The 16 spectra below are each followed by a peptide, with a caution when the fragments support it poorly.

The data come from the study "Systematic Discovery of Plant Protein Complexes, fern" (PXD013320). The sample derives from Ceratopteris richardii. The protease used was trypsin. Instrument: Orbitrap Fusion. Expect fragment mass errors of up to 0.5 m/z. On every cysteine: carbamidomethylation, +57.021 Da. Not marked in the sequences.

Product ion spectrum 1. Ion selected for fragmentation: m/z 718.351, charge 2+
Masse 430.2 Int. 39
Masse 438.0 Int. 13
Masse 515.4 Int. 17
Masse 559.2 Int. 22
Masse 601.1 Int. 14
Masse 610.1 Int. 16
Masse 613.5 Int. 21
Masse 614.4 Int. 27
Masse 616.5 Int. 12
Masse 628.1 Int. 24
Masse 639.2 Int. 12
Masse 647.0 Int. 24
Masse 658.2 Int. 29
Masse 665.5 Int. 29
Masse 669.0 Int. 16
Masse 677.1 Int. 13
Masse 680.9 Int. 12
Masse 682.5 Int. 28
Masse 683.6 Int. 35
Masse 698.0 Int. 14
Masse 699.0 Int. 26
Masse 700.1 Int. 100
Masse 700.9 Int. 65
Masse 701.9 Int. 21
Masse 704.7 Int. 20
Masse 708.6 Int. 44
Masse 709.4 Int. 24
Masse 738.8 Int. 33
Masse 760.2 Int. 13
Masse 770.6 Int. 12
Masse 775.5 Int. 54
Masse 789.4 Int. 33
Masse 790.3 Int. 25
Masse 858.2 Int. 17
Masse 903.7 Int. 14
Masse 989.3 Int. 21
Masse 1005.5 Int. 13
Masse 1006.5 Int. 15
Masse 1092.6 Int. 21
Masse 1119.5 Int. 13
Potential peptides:
1. ESTGASIMVESPAR via the M+1 peak, probability 0.99
Chemical formula: C58H99N17O23S
Organism: Ceratopteris richardii
Interpreted peaks: 430.2 is y4 | 559.2 is y5 | 610.1 is y12(2+) | 658.2 is y6 | 708.6 is precursor-H2O(2+) | 789.4 is y7 | 858.2 is b9-H2O | 989.3 is y9 | 1005.5 is b10 | 1092.6 is b11

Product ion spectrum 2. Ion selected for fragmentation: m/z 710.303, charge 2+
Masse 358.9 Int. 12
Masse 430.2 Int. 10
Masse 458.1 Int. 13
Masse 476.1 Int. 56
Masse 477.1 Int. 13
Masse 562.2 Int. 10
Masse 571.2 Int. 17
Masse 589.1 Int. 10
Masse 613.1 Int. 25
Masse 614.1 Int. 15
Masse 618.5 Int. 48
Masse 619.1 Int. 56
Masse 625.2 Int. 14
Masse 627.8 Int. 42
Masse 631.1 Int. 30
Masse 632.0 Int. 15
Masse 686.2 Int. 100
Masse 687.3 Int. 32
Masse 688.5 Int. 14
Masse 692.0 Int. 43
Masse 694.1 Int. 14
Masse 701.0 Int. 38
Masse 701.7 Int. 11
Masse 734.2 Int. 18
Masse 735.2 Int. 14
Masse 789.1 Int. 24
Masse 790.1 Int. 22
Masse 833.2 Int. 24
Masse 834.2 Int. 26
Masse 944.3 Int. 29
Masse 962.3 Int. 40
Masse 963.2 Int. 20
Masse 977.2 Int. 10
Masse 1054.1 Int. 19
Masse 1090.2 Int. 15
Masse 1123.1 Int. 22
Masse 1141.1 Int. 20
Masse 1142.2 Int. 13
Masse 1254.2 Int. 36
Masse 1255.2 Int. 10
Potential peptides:
1. ETVDGEEFM[+15.9949]SLF, probability 0.70
Interpreted peaks: 613.1 is b6-H2O | 631.1 is b6 | 632.0 is b6 iso1 | 701.0 is precursor-H2O(2+) | 789.1 is y6 | 1054.1 is b9 | 1090.2 is y9 | 1123.1 is b10-H2O | 1141.1 is b10 | 1142.2 is b10 iso1 | 1254.2 is b11 | 1255.2 is b11 iso1

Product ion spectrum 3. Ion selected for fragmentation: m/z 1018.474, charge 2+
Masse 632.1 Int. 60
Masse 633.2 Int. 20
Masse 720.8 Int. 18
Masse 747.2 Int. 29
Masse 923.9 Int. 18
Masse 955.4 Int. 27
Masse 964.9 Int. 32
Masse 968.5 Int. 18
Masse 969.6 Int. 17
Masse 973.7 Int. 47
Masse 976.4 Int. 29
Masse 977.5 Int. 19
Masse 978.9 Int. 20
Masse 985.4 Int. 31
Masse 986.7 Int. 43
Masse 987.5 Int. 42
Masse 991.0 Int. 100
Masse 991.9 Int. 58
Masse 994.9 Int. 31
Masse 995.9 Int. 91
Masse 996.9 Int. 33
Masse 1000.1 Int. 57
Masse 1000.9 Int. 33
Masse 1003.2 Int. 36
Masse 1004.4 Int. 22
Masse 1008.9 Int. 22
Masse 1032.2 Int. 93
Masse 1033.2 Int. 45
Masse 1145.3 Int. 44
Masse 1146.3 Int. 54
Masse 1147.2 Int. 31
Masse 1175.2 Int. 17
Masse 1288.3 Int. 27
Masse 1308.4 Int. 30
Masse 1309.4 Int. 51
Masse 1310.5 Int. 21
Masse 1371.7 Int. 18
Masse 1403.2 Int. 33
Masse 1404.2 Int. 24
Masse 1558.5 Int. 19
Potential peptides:
1. DM[+15.9949]LTSYYIGDIDPSTVTK via the M+1 peak, probability 0.60
Interpreted peaks: 632.1 is y6 | 633.2 is y6 iso1 | 747.2 is y7 | 1003.2 is b8 | 1008.9 is precursor-H2O(2+) | 1032.2 is y10 | 1033.2 is y10 iso1 | 1145.3 is y11 | 1175.2 is b10 | 1288.3 is b11 | 1308.4 is y12 | 1403.2 is b12 | 1404.2 is b12 iso1 | 1558.5 is y14

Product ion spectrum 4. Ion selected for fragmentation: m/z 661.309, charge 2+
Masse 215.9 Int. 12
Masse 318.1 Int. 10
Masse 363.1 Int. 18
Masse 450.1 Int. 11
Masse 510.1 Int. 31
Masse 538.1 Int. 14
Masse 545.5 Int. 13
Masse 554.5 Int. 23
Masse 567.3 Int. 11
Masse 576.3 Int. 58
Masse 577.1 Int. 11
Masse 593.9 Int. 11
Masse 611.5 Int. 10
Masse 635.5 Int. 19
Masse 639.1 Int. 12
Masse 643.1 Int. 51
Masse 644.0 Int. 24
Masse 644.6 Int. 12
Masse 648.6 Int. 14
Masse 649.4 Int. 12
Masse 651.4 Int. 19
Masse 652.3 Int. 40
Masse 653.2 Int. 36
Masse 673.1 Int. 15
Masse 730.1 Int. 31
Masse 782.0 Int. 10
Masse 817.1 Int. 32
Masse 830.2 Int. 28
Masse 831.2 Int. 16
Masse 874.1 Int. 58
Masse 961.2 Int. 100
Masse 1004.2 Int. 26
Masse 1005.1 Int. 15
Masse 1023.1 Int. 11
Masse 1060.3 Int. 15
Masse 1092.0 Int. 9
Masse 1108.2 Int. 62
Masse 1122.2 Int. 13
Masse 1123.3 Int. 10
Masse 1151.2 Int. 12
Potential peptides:
1. AVM[+15.9949]SSYEYISR, probability 0.98
Chemical formula: C57H88N14O20S
Interpreted peaks: 318.1 is b3 | 538.1 is y4 | 567.3 is y9-H2O(2+) | 576.3 is y9(2+) | 652.3 is precursor-H2O(2+) | 830.2 is y6 | 831.2 is y6 iso1 | 1004.2 is y8 | 1005.1 is y8 iso1 | 1060.3 is b9 | 1151.2 is y9

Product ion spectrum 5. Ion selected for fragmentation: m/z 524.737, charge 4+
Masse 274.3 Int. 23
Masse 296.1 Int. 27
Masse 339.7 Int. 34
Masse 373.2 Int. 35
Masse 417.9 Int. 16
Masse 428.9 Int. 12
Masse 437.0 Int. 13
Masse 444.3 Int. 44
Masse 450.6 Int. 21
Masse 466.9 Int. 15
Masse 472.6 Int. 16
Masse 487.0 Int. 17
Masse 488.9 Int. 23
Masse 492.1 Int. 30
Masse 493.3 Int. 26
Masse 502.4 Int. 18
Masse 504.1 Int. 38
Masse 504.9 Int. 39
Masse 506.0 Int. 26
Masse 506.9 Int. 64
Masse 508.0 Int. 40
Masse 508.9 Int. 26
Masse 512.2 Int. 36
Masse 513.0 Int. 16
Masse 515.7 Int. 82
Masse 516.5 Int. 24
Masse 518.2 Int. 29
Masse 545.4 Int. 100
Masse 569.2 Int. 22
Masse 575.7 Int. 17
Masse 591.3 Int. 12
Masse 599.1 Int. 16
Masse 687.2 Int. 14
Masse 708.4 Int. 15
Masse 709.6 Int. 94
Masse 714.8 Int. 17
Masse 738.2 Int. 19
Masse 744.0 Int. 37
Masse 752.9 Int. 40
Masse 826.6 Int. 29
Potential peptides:
1. NKDQDVDKDDDESM[+15.9949]AVVR via the M+1 peak, probability 0.90
Chemical formula: C82H135N25O37S
Organism: Ceratopteris richardii
Interpreted peaks: 274.3 is y2 | 339.7 is y6(2+) | 373.2 is y3 | 444.3 is y4 | 502.4 is b13(3+) | 591.3 is y5 | 709.6 is b12(2+) | 744.0 is b13-H2O(2+) | 752.9 is b13(2+) | 826.6 is b14(2+)

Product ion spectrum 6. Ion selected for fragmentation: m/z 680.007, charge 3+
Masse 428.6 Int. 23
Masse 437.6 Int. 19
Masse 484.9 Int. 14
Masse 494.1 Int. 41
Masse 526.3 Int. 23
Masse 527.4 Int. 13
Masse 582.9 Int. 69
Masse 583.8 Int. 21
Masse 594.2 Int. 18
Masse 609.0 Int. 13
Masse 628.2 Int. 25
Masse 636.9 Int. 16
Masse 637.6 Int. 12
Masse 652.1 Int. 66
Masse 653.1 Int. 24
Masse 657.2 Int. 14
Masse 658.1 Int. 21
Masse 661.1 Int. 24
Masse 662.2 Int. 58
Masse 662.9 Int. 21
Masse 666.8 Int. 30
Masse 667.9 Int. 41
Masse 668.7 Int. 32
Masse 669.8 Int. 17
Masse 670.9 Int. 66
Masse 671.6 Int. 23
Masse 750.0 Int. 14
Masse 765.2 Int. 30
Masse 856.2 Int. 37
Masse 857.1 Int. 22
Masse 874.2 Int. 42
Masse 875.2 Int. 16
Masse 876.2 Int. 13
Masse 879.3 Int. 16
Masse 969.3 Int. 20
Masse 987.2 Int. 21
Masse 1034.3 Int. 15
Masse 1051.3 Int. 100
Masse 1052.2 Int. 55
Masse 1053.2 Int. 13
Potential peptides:
1. ENNKDTTALN[+0.9840]GNITFSVAK, probability 0.60
Interpreted peaks: 437.6 is b8(2+) | 494.1 is b9(2+) | 526.3 is y10(2+) | 582.9 is y11(2+) | 628.2 is b12-H2O(2+) | 637.6 is b12(2+) | 652.1 is y6 | 653.1 is y6 iso1 | 765.2 is y7 | 856.2 is b8-H2O | 874.2 is b8 | 875.2 is b8 iso1 | 879.3 is y8 | 969.3 is b9-H2O | 987.2 is b9 | 1034.3 is y10-NH3 | 1051.3 is y10 | 1052.2 is y10 iso1

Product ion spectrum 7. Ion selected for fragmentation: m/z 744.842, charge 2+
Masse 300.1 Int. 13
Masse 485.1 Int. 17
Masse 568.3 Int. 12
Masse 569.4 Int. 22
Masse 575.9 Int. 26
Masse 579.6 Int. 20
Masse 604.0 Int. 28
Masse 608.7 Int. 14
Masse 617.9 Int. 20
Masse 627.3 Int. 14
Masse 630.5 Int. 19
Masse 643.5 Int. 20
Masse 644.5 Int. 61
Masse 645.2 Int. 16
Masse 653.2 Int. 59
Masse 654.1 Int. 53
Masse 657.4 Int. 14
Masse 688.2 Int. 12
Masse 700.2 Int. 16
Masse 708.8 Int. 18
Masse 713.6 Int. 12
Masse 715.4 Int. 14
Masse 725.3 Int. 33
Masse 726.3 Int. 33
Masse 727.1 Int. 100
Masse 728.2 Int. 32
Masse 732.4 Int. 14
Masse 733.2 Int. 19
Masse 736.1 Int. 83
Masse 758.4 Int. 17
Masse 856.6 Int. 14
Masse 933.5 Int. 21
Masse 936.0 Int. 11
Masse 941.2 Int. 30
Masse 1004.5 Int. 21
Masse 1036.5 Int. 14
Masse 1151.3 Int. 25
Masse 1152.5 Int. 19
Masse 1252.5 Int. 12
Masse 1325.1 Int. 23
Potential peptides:
1. FLNDNQNTGFTAF, probability 0.99
Chemical formula: C67H93N17O22
Interpreted peaks: 485.1 is y4 | 604.0 is b5 | 732.4 is b6 | 736.1 is precursor-H2O(2+) | 1004.5 is b9 | 1151.3 is b10 | 1252.5 is b11

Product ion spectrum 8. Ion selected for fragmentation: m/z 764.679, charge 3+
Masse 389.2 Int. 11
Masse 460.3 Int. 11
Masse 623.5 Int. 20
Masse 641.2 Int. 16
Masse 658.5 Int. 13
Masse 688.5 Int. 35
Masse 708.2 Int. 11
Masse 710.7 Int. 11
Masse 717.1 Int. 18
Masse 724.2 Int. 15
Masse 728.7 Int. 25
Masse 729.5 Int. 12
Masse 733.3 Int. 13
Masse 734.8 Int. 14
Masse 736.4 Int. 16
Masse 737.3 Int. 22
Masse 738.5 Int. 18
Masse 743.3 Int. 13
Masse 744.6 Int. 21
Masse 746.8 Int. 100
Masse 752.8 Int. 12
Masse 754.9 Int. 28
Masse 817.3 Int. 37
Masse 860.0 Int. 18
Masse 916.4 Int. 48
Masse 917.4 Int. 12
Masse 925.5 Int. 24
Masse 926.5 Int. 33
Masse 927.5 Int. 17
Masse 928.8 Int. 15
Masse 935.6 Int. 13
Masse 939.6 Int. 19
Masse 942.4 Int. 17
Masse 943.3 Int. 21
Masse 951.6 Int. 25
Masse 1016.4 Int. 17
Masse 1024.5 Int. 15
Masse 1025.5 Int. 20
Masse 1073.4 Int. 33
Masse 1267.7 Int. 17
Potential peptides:
1. KSENPEAMDEDEVDEIAEIK via the M+1 peak, probability 0.90
Chemical formula: C94H151N23O41S
Organism: Ceratopteris richardii
Interpreted peaks: 389.2 is y3 | 460.3 is y4 | 688.5 is b12(2+) | 817.3 is y7 | 860.0 is b15(2+) | 916.4 is y8 or b16(2+) | 1016.4 is b18(2+) | 1073.4 is b19(2+)

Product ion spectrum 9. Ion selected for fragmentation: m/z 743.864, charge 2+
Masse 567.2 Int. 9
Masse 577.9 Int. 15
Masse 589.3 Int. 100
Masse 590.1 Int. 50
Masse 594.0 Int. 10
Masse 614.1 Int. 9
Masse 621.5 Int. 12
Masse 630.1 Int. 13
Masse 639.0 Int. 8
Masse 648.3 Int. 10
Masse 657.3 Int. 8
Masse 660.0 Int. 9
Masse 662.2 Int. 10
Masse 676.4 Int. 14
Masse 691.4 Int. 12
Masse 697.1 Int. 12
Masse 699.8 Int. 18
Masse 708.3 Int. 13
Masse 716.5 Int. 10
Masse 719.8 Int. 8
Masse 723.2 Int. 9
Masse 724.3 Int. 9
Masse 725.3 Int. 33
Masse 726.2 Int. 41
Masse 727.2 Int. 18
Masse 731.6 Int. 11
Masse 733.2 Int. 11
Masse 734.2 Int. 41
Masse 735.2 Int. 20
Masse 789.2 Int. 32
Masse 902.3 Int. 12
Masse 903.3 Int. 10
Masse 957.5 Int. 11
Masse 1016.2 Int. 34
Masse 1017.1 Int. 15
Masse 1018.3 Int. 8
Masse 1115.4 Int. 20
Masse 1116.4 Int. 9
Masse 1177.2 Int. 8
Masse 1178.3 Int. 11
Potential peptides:
1. SPGEVNLENEEIR via the M+1 peak, probability 0.99
Chemical formula: C61H100N18O25
Organism: Ceratopteris richardii
Interpreted peaks: 660.0 is y5 | 697.1 is b7 | 699.8 is y12(2+) | 734.2 is precursor-H2O(2+) | 789.2 is y6 | 902.3 is y7 | 1016.2 is y8 | 1017.1 is y8 iso1 | 1115.4 is y9 | 1116.4 is y9 iso1

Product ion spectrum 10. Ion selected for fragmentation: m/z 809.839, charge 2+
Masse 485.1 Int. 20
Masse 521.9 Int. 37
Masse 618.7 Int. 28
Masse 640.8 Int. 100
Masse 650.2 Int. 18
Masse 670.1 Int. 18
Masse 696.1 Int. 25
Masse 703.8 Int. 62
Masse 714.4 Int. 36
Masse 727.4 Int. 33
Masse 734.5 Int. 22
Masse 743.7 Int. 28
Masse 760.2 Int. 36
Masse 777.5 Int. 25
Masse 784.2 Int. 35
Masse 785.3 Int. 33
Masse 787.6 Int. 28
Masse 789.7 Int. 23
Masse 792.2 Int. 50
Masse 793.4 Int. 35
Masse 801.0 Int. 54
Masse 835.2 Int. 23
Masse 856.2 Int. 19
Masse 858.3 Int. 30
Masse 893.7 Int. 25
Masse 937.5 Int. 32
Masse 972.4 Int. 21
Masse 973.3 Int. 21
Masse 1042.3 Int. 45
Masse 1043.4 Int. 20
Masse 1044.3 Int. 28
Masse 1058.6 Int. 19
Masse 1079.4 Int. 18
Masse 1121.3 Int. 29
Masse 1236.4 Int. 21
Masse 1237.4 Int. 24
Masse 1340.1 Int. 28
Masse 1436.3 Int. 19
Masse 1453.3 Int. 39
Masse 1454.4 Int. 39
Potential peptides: unidentified

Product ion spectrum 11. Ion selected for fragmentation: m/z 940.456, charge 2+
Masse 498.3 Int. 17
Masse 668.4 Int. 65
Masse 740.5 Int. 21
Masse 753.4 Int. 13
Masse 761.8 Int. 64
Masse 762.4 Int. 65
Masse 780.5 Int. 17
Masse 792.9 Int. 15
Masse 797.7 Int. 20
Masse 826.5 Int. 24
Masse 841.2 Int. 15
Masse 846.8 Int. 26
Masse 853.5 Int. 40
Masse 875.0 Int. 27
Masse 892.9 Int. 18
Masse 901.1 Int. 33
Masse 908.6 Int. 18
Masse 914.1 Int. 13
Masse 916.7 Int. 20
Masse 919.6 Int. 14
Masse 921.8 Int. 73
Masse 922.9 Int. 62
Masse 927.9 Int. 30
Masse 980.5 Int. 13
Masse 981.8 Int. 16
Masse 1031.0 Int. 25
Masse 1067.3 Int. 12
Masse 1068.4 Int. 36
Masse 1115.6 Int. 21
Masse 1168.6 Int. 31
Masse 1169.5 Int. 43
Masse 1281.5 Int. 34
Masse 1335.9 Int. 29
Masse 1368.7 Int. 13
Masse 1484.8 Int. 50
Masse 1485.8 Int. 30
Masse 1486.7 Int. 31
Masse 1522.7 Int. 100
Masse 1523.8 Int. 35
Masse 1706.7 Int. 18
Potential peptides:
1. AQSAPGSITSFEETEAVR, probability 0.90
Chemical formula: C79H126N22O31
Organism: Ceratopteris richardii
Interpreted peaks: 761.8 is y14(2+) | 797.7 is y15(2+) | 841.2 is y16(2+) | 980.5 is y8 | 1067.3 is y9 | 1168.6 is y10 | 1281.5 is y11 | 1368.7 is y12 | 1522.7 is y14 | 1523.8 is y14 iso1

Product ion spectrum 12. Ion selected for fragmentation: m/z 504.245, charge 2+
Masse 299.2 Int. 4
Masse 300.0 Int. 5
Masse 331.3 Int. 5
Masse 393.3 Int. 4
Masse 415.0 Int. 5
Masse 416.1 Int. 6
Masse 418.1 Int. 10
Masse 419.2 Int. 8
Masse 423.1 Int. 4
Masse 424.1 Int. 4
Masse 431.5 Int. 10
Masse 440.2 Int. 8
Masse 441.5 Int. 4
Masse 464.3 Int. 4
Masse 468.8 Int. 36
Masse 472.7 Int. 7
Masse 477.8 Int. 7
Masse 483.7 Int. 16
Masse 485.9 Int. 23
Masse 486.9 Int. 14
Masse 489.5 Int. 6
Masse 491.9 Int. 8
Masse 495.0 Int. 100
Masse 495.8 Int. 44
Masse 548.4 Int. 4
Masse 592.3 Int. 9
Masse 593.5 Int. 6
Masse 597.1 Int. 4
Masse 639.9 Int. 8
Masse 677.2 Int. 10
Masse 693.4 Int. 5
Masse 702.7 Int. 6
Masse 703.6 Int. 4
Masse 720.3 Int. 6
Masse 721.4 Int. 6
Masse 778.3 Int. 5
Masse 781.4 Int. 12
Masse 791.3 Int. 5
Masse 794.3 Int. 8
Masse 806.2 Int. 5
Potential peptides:
1. AGTTEEMLR, probability 0.99
Chemical formula: C40H70N12O16S
Interpreted peaks: 331.3 is b4 | 431.5 is y7-H2O(2+) | 440.2 is y7(2+) | 468.8 is y8(2+) | 495.0 is precursor-H2O(2+) | 548.4 is y4 | 677.2 is y5 | 720.3 is b7 | 778.3 is y6

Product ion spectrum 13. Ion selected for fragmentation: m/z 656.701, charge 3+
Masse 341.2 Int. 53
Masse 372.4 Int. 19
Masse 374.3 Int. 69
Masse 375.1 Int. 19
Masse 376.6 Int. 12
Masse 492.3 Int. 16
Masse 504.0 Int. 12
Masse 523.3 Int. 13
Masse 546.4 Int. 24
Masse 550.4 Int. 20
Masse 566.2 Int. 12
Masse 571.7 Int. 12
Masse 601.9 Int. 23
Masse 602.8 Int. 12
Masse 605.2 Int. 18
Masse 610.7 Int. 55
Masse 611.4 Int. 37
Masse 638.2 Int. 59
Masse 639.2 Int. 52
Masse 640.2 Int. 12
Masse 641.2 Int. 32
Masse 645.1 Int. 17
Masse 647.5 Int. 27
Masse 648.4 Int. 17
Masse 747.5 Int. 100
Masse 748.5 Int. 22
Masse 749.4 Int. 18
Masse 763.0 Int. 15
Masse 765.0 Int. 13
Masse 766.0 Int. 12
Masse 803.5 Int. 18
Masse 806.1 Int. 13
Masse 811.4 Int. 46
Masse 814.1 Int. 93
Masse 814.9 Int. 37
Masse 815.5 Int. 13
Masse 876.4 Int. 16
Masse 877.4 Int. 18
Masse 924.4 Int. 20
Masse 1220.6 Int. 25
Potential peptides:
1. KSVNLLSSDFEPPIVPPK via the M+1 peak, probability 0.60
Interpreted peaks: 341.2 is y3 | 374.3 is y7(2+) | 546.4 is b10(2+) | 601.9 is b11-H2O(2+) | 610.7 is b11(2+) | 747.5 is y7 | 748.5 is y7 iso1 | 811.4 is b8-H2O | 814.1 is b15(2+) | 876.4 is y8 or y16(2+) | 1220.6 is b11

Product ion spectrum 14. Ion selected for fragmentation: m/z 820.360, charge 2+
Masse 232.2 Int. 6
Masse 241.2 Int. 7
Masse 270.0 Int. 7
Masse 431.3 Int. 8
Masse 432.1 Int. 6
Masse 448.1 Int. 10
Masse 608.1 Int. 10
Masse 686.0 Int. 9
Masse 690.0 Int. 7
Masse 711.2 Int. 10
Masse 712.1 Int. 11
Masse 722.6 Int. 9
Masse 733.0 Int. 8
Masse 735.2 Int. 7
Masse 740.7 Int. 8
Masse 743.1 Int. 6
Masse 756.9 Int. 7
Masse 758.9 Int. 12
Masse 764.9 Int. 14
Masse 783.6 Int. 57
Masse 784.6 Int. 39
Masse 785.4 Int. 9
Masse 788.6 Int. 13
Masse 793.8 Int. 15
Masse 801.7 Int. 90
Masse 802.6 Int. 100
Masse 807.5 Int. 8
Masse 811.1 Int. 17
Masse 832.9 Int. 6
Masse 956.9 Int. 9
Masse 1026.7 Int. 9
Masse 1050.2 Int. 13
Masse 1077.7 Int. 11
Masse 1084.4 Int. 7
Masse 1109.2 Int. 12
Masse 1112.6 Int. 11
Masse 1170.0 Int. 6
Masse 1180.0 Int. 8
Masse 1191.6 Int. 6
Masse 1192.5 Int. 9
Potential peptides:
1. SMEVEQM[+15.9949]EEVAQGR via the M+1 peak, probability 0.65
Interpreted peaks: 232.2 is y2 | 431.3 is y4 | 711.2 is y12(2+) | 788.6 is y7 | 811.1 is precursor-H2O(2+) | 1109.2 is b9 | 1191.6 is b10-NH3 | 1192.5 is y10

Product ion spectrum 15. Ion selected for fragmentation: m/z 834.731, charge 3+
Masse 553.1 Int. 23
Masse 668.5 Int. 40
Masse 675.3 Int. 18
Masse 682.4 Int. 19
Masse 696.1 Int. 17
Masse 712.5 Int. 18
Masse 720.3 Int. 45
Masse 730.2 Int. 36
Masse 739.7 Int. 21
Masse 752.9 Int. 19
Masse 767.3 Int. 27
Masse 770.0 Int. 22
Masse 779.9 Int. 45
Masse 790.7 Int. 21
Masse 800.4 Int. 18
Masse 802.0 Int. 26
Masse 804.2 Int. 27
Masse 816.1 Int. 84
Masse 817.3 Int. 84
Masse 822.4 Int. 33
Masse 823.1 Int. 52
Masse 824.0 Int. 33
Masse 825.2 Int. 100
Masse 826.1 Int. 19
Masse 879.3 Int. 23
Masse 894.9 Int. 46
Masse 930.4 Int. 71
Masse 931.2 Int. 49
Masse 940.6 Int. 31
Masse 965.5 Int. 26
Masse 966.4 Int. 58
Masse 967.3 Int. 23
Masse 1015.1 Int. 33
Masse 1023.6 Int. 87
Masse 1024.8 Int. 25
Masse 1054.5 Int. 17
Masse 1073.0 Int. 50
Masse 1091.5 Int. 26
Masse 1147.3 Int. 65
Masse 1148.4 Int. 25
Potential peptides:
1. QDLVDAADN[+0.9840]DLNGLEDSKNNAIR via the M+1 peak, probability 0.30
2. QDLVDAADNDLN[+0.9840]GLEDSKNNAIR via the M+1 peak, probability 0.20
Interpreted peaks for the leading candidate: 779.9 is y14(2+) | 800.4 is a8 | 894.9 is y16(2+) | 930.4 is y17(2+) | 966.4 is y18(2+) | 1015.1 is b19(2+) | 1023.6 is y19(2+) | 1073.0 is y20(2+)

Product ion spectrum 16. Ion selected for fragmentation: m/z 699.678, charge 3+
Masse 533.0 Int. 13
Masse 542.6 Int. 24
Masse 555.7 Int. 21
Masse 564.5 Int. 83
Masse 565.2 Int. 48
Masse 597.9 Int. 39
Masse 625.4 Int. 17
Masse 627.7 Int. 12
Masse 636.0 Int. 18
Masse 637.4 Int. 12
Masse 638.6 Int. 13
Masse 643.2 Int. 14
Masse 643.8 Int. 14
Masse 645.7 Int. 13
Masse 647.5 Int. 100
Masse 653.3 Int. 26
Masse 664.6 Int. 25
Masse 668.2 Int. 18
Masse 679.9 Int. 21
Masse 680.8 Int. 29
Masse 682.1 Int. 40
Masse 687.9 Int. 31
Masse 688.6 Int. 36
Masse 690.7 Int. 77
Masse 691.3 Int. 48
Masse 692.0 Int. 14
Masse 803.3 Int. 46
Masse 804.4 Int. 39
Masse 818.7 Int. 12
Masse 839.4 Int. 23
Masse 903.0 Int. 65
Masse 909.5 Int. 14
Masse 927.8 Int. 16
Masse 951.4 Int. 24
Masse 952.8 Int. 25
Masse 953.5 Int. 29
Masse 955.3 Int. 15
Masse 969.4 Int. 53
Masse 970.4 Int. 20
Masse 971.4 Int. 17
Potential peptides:
1. SEVDTHGAGDPQVIDVITDK via the M+1 peak, probability 0.60
Interpreted peaks: 564.5 is y10(2+) | 597.9 is b12(2+) | 647.5 is b13(2+) | 803.3 is y7 | 969.4 is b10 | 970.4 is b10 iso1